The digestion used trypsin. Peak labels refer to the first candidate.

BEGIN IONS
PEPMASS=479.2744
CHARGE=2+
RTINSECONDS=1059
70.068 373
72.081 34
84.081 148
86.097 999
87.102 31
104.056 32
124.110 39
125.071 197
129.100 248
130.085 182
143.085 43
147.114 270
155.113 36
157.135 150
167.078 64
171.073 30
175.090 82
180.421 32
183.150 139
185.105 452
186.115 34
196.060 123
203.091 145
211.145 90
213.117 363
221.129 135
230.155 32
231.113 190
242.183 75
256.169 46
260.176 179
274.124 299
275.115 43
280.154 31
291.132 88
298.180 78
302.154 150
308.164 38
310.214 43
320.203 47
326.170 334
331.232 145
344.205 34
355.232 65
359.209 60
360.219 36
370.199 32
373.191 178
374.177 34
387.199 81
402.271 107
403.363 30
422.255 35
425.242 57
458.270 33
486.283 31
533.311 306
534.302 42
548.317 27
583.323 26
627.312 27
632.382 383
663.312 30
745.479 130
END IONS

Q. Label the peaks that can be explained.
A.
m/z 70.068: imm P
m/z 72.081: imm V
m/z 84.081: imm K-NH3
m/z 86.097: imm L/I
m/z 87.102: imm L/I iso1
m/z 129.100: y1-H2O
m/z 130.085: y1-NH3
m/z 143.085: internal-AA
m/z 147.114: y1
m/z 183.150: internal-PL-CO
m/z 211.145: internal-PL
m/z 231.113: internal-VM
m/z 242.183: y2-H2O
m/z 256.169: internal-AAI
m/z 274.124: internal-MAA
m/z 298.180: a3
m/z 302.154: internal-VMA
m/z 308.164: b3-H2O
m/z 310.214: internal-PLV
m/z 326.170: b3
m/z 331.232: y3
m/z 344.205: internal-LVM
m/z 373.191: internal-VMAA
m/z 402.271: y4
m/z 425.242: b4
m/z 533.311: y5
m/z 583.323: internal-PLVMAA
m/z 627.312: b6
m/z 632.382: y6
m/z 745.479: y7

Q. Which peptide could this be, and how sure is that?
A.
1. DPLVMAAIK: 0.99

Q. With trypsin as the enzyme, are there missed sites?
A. No site was missed.